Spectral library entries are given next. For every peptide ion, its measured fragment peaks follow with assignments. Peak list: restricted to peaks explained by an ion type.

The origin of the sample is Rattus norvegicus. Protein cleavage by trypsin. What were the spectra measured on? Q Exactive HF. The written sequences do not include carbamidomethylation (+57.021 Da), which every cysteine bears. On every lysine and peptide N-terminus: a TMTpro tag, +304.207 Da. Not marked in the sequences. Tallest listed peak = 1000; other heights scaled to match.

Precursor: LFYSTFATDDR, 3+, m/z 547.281
{120.081, 948} immonium F
{136.076, 876} immonium Y
{175.119, 301} y(1)
{290.146, 495} y(2)
{305.214, 138} tag ion
{390.304, 179} a(1)
{405.173, 68} y(3)
{418.298, 883} b(1)
{506.220, 249} y(4)
{537.372, 130} a(2)
{565.367, 1000} b(2)
{577.257, 559} y(5)
{700.435, 113} a(3)
{724.326, 368} y(6)
{728.430, 277} b(3)
{797.452, 266} b(4)-H2O
{815.462, 104} b(4)
{825.374, 152} y(7)
{898.500, 116} b(5)-H2O
{912.405, 128} y(8)
How sure: 99%

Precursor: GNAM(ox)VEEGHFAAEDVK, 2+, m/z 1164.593
{451.320, 410} y(1)
{476.279, 116} b(2)
{547.316, 170} b(3)
{550.388, 496} y(2)
{630.353, 148} b(4)-CH4SO
{665.415, 238} y(3)
{694.351, 149} b(4)
{729.421, 134} b(5)-CH4SO
{794.461, 179} y(4)
{858.465, 176} b(6)-CH4SO
{865.494, 297} y(5)
{922.462, 122} b(6)
{936.532, 335} y(6)
{987.506, 213} b(7)-CH4SO
{1044.527, 157} b(8)-CH4SO
{1051.505, 144} b(7)
{1083.601, 329} y(7)
{1181.586, 275} b(9)-CH4SO
{1220.661, 163} y(8)
{1245.585, 187} b(9)
{1277.681, 300} y(9)
{1328.656, 203} b(10)-CH4SO
{1399.694, 185} b(11)-CH4SO
{1406.725, 159} y(10)
{1470.732, 110} b(12)-CH4SO
{1535.763, 160} y(11)
{1599.771, 129} b(13)-CH4SO
{1714.797, 366} b(14)-CH4SO
{1778.796, 190} b(14)
{1813.866, 115} b(15)-CH4SO
{2328.178, 1000} precursor
How sure: 99%

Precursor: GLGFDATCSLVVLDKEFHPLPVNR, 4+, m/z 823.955
{110.071, 539} immonium H
{120.081, 438} immonium F
{175.119, 179} y(1)
{305.215, 278} tag ion
{475.321, 281} b(2)
{485.283, 280} y(4)
{532.342, 494} b(3)
{679.411, 311} b(4)
{695.421, 794} y(6)
{794.437, 1000} b(5)
{832.479, 196} y(7)
{865.474, 546} b(6)
{948.511, 215} b(7)-H2O
{966.522, 356} b(7)
{979.548, 141} y(8)
{1195.573, 139} b(9)-H2O
{1540.892, 170} y(10)
{1655.921, 152} y(11)
{1769.004, 141} y(12)
{1868.073, 244} y(13)
{1967.143, 160} y(14)
How sure: 99%